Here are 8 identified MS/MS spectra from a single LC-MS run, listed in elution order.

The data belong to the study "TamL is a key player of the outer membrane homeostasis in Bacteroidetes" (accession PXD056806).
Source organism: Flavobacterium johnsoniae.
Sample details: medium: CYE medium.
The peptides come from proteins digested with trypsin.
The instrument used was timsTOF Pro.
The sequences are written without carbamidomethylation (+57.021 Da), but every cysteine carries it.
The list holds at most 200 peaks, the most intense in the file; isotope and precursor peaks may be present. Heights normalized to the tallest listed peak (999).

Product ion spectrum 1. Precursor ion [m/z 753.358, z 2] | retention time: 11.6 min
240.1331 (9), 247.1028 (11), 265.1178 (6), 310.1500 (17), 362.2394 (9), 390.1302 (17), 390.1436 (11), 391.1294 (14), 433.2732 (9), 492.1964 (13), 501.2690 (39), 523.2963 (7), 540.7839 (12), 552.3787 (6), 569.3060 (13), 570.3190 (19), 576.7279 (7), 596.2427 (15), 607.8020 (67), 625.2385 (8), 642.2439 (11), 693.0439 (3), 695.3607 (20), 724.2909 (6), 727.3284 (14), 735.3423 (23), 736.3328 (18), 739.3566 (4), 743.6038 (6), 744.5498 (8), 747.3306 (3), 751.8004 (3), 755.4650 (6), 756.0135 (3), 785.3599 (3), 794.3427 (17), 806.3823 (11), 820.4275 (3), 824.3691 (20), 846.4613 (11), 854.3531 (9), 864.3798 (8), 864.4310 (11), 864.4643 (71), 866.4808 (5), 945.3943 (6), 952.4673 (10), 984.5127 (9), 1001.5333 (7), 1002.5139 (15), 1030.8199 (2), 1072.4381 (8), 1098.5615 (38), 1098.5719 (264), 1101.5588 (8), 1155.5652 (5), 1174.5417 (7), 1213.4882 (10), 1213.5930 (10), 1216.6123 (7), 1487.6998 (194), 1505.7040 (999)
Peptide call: EYDPHGICTASKK 0.90
Modified residues: only the fixed ones | Calculated monoisotopic mass: 1504.6980 Da | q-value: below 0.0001 | Neutral mass: 1504.701 Da | Order taken from the database: E1-Y2, G6-T9, S11-K13
Matched peaks:
| m/z | ion |
|---|---|
| 265.1178 | a2 |
| 362.2394 | y3 |
| 390.1302 | b3-H2O |
| 433.2732 | y4 |
| 501.2690 | y9++ |
| 540.7839 | y10-H2O++ |
| 642.2439 | b5 |
| 794.3427 | b7-H2O |
| 846.4613 | y8-H2O |
| 864.4643 | y8 |
| 984.5127 | y9-NH3 |
| 1001.5333 | y9 |
| 1098.5719 | y10 |
| 1213.4882 | b11-H2O |
| 1213.5930 | y11 |
| 1505.7040 | prec |

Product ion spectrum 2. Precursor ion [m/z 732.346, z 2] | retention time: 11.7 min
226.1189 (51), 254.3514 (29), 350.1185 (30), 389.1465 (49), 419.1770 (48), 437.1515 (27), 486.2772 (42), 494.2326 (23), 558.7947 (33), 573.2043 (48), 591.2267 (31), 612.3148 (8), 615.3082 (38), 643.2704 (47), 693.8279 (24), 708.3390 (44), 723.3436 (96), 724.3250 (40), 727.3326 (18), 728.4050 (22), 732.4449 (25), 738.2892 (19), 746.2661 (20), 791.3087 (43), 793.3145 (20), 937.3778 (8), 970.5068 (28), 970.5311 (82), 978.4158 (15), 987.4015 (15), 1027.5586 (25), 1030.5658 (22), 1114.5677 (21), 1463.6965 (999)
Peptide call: SMMSGPQANTSKPK 0.90
Modified residues: none | Calculated monoisotopic mass: 1462.6908 Da | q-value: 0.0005 | Neutral mass: 1462.677 Da | Order taken from the database: S1-M3, Q7-K14
Matched peaks:
| m/z | ion |
|---|---|
| 350.1185 | b3 |
| 437.1515 | b4 |
| 591.2267 | b6 |
| 723.3436 | prec-H2O++ |
| 728.4050 | y7-NH3 |
| 970.5311 | y9 |
| 987.4015 | b10-H2O |
| 1027.5586 | y10 |
| 1114.5677 | y11 |
| 1463.6965 | prec |

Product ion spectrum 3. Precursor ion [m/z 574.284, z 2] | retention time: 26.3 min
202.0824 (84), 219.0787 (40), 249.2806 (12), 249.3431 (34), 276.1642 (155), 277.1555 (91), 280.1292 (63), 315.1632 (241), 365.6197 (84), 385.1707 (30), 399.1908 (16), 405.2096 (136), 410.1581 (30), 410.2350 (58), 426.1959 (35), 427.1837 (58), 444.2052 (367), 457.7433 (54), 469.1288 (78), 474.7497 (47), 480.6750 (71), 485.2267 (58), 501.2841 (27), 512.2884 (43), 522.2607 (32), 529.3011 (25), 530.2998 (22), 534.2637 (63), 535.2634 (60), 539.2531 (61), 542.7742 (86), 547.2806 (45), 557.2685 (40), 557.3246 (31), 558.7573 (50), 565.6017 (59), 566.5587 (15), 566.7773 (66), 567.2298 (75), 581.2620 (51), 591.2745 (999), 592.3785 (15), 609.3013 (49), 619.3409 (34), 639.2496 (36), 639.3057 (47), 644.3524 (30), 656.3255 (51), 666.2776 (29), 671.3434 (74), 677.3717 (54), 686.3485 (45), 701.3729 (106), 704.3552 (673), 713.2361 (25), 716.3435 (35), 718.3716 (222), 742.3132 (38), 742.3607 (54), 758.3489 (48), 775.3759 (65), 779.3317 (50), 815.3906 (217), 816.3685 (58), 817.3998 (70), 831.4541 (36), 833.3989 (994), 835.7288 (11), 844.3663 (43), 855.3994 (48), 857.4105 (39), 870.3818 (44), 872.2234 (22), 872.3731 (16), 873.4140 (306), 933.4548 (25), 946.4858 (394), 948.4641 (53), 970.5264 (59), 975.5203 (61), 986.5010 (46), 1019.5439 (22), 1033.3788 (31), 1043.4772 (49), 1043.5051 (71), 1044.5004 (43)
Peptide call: NSLEIGEETR 0.99
Modified residues: none | Calculated monoisotopic mass: 1146.5517 Da | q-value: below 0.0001 | Neutral mass: 1146.553 Da | Order taken from the database: N1-S2, G6-E7, T9-R10
Matched peaks:
| m/z | ion |
|---|---|
| 202.0824 | b2 |
| 276.1642 | y2 |
| 315.1632 | b3 |
| 405.2096 | y3 |
| 426.1959 | b4-H2O |
| 427.1837 | b4-NH3 |
| 444.2052 | b4 |
| 591.2745 | y5 |
| 686.3485 | y6-H2O |
| 704.3552 | y6 |
| 815.3906 | y7-H2O |
| 816.3685 | y7-NH3 |
| 833.3989 | y7 |
| 946.4858 | y8 |

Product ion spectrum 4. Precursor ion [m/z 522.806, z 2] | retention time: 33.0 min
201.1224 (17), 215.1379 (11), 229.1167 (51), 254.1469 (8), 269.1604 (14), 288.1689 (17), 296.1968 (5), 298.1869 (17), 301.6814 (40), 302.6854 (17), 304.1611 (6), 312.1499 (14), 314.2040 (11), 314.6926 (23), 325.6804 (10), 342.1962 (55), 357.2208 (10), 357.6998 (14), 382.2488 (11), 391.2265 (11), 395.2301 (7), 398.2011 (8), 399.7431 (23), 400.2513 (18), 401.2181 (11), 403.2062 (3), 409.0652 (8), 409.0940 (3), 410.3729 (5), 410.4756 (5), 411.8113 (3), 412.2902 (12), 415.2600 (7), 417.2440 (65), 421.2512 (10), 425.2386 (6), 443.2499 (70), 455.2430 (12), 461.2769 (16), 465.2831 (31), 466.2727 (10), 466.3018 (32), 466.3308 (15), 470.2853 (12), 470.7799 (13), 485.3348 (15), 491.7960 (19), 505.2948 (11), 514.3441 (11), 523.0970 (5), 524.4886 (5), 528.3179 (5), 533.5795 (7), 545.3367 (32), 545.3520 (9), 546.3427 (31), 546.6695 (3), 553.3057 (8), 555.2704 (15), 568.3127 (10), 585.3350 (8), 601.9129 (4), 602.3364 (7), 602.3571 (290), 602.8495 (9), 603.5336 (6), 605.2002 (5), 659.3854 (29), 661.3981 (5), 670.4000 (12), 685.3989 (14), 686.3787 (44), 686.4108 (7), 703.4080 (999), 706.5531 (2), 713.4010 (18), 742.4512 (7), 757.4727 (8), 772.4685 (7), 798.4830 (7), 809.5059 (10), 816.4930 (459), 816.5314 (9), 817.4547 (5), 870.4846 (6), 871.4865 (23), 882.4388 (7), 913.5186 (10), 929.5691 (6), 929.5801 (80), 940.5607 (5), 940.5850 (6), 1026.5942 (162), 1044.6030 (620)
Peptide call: DLITGKIER 0.99
Modified residues: none | Calculated monoisotopic mass: 1043.5975 Da | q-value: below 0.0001 | Neutral mass: 1043.597 Da | Order taken from the database: none
Matched peaks:
| m/z | ion |
|---|---|
| 201.1224 | a2 |
| 215.1379 | int IT |
| 229.1167 | b2 |
| 301.6814 | y5++ |
| 304.1611 | y2 |
| 314.2040 | a3 |
| 314.6926 | b6++ |
| 342.1962 | b3 |
| 399.7431 | y7-H2O++ |
| 400.2513 | int ITGK |
| 417.2440 | y3 |
| 425.2386 | b4-H2O |
| 443.2499 | b4 |
| 465.2831 | y8++ |
| 528.3179 | y4-NH3 |
| 545.3367 | y4 |
| 585.3350 | y5-NH3 |
| 602.3571 | y5 |
| 685.3989 | y6-H2O |
| 686.3787 | y6-NH3 |
| 703.4080 | y6 |
| 798.4830 | y7-H2O |
| 816.4930 | y7 |
| 870.4846 | b8 |
| 929.5801 | y8 |
| 1044.6030 | prec |

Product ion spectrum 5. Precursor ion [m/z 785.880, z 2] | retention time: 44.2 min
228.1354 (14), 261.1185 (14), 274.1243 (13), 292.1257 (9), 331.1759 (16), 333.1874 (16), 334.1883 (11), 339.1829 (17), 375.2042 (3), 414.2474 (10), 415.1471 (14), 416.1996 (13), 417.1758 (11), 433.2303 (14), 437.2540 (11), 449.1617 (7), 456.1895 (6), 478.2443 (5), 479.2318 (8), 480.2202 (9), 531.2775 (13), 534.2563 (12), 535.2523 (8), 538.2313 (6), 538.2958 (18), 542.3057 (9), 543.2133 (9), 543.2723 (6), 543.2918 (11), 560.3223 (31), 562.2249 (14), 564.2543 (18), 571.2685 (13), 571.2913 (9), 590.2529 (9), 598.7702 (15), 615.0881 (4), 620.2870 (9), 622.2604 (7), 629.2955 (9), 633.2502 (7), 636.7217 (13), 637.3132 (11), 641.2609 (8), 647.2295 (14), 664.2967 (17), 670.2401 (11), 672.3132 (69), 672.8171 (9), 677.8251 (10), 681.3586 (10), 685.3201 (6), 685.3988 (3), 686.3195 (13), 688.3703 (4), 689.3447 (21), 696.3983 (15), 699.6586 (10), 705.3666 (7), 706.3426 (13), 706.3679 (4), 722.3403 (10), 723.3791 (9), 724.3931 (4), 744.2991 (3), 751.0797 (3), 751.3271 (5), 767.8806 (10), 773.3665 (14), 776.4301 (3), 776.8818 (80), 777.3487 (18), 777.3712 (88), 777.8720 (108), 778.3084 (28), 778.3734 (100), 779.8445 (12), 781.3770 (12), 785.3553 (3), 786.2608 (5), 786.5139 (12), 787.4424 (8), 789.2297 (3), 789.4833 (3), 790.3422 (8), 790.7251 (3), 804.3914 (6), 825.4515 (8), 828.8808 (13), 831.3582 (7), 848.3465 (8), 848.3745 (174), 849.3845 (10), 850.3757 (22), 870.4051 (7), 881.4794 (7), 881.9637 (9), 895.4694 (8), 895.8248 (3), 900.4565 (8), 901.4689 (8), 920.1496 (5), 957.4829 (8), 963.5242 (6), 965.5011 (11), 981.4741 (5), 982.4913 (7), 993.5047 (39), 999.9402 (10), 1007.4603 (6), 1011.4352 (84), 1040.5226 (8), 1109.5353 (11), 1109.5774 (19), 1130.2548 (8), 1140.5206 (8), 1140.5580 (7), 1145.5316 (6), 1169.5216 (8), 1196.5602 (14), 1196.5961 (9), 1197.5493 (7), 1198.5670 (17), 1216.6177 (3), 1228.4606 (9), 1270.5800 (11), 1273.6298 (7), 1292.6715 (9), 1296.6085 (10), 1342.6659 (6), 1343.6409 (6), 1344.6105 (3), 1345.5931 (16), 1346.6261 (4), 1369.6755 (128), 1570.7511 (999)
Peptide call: QVFGKYPMMNAER 0.90
Modified residues: none | Calculated monoisotopic mass: 1569.7432 Da | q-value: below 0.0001 | Neutral mass: 1569.745 Da | Order taken from the database: Q1-V2, G4-K5, M9-N10, A11-R13
Matched peaks:
| m/z | ion |
|---|---|
| 228.1354 | b2 |
| 375.2042 | b3 |
| 542.3057 | b5-H2O |
| 543.2918 | b5-NH3 |
| 560.3223 | b5 |
| 620.2870 | y5 |
| 672.3132 | y11++ |
| 672.8171 | y11++ 13C |
| 705.3666 | b6-H2O |
| 706.3679 | b6-H2O 13C |
| 723.3791 | b6 |
| 751.3271 | y6 |
| 776.8818 | prec-H2O++ |
| 777.3712 | prec-NH3++ |
| 777.8720 | prec-NH3++ 13C |
| 778.3734 | prec-NH3++ 13C2 |
| 831.3582 | y7-NH3 |
| 848.3745 | y7 |
| 849.3845 | y7 13C |
| 1011.4352 | y8 |
| 1196.5602 | b10 |
| 1343.6409 | y11 |
| 1570.7511 | prec |

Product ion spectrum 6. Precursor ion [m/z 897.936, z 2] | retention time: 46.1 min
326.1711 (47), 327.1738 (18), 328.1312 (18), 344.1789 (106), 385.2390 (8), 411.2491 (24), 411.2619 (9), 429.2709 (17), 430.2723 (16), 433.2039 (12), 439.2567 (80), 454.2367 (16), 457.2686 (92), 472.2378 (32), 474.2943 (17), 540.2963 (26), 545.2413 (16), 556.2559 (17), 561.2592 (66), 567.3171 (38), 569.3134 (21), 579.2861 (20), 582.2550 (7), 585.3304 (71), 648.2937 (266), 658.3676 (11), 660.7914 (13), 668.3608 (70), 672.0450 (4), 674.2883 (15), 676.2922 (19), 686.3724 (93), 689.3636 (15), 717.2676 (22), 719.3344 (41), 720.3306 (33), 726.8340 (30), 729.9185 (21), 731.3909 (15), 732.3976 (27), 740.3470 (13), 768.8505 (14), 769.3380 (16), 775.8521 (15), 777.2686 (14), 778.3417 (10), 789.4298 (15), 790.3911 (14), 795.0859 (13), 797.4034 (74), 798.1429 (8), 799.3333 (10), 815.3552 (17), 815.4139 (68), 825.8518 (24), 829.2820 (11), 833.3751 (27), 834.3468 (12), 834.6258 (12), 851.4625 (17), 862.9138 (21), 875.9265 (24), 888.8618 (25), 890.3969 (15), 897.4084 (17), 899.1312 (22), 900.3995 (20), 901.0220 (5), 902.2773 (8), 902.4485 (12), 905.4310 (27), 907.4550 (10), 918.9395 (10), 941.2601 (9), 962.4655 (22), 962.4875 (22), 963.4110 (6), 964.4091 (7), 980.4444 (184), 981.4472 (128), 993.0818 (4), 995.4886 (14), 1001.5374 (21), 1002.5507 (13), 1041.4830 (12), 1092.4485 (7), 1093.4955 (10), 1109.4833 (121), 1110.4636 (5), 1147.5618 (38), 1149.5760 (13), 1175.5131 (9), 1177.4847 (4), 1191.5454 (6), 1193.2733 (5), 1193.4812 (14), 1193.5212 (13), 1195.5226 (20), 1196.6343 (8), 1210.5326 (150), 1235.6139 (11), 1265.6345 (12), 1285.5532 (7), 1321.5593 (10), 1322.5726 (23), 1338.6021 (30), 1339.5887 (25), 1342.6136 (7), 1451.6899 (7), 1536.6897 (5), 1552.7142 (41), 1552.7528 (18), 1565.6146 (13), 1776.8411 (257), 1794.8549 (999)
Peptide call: LETIQTEFNASQNDGK 0.90
Modified residues: none | Calculated monoisotopic mass: 1793.8432 Da | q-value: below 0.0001 | Neutral mass: 1793.857 Da | Order taken from the database: L1-E2, N13-K16
Matched peaks:
| m/z | ion |
|---|---|
| 326.1711 | b3-H2O |
| 327.1738 | b3-H2O 13C |
| 344.1789 | b3 |
| 429.2709 | a4 |
| 433.2039 | y4 |
| 439.2567 | b4-H2O |
| 457.2686 | b4 |
| 472.2378 | int ETIQ |
| 561.2592 | y5 |
| 567.3171 | b5-H2O |
| 585.3304 | b5 |
| 648.2937 | y6 |
| 660.7914 | y12-H2O++ |
| 668.3608 | b6-H2O |
| 686.3724 | b6 |
| 719.3344 | y7 |
| 797.4034 | b7-H2O |
| 815.3552 | y8-H2O |
| 815.4139 | b7 |
| 833.3751 | y8 |
| 962.4875 | b8 |
| 963.4110 | y9-NH3 |
| 964.4091 | y9-NH3 13C |
| 980.4444 | y9 |
| 981.4472 | y9 13C |
| 1092.4485 | y10-NH3 |
| 1109.4833 | y10 |
| 1147.5618 | b10 |
| 1210.5326 | y11 |
| 1321.5593 | y12-NH3 |
| 1338.6021 | y12 |
| 1451.6899 | y13 |
| 1552.7142 | y14 |
| 1794.8549 | prec |

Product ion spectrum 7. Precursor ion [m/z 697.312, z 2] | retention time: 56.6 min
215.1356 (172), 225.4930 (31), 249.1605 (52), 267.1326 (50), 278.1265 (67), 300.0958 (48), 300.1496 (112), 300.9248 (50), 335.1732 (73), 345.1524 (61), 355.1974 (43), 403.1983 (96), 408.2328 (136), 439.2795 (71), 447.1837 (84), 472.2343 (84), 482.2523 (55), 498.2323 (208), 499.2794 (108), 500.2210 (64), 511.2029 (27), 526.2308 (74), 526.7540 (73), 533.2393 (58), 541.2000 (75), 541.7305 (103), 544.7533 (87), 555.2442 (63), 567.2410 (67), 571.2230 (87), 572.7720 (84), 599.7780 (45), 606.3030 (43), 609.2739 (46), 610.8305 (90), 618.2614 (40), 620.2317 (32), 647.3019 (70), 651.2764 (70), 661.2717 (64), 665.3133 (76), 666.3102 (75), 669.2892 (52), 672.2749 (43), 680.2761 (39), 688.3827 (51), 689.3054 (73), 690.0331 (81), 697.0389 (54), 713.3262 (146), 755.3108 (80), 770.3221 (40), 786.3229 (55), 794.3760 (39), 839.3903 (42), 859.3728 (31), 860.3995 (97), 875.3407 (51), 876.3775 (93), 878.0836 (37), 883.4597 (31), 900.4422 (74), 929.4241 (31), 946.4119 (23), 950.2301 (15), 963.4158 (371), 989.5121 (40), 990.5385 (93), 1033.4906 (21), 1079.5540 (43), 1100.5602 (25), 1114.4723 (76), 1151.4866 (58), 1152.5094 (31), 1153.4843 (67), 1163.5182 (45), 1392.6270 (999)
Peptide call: LEGMSYSQFM(+15.99)GK 0.99
Modified residues: oxidation on M10 | Calculated monoisotopic mass: 1392.6054 Da | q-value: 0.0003 | Neutral mass: 1392.609 Da | Order taken from the database: L1-E2, S7-Q8, F9-K12
Matched peaks:
| m/z | ion |
|---|---|
| 215.1356 | a2 |
| 300.1496 | b3 |
| 498.2323 | y4 |
| 500.2210 | b5-H2O |
| 567.2410 | y10-H2O++ |
| 609.2739 | y5-NH3 |
| 713.3262 | y6 |
| 859.3728 | y7-NH3 |
| 876.3775 | y7 |
| 946.4119 | y8-NH3 |
| 963.4158 | y8 |
| 1151.4866 | y10 |

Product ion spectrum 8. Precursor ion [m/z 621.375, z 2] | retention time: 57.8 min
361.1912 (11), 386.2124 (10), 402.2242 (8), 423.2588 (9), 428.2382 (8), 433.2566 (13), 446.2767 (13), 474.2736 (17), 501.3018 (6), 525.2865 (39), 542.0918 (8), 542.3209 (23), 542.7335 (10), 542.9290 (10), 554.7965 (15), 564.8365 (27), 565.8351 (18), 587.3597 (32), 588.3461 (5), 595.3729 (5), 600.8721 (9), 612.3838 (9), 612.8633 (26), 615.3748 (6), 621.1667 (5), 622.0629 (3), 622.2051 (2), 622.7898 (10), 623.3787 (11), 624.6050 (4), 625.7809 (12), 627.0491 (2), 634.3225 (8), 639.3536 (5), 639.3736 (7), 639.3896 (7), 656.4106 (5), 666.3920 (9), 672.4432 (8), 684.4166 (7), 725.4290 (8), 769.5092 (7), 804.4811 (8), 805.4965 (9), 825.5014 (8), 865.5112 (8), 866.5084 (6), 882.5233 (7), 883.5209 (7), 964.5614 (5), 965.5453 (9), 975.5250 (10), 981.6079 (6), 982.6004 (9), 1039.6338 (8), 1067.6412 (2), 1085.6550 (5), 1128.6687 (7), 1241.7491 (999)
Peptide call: IFVNLIPNRR 0.90
Modified residues: none | Calculated monoisotopic mass: 1240.7404 Da | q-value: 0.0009 | Neutral mass: 1240.735 Da | Order taken from the database: P7-R9
Matched peaks:
| m/z | ion |
|---|---|
| 428.2382 | y3-NH3 |
| 433.2566 | y7-NH3++ |
| 446.2767 | a4 |
| 474.2736 | b4 |
| 525.2865 | y4-NH3 |
| 542.3209 | y4 |
| 564.8365 | y9++ |
| 587.3597 | b5 |
| 612.3838 | prec-H2O++ |
| 612.8633 | prec-NH3++ |
| 865.5112 | y7-NH3 |
| 866.5084 | y7-NH3 13C |
| 882.5233 | y7 |
| 883.5209 | y7 13C |
| 964.5614 | y8-NH3 |
| 981.6079 | y8 |
| 1067.6412 | b9 |
| 1128.6687 | y9 |
| 1241.7491 | prec |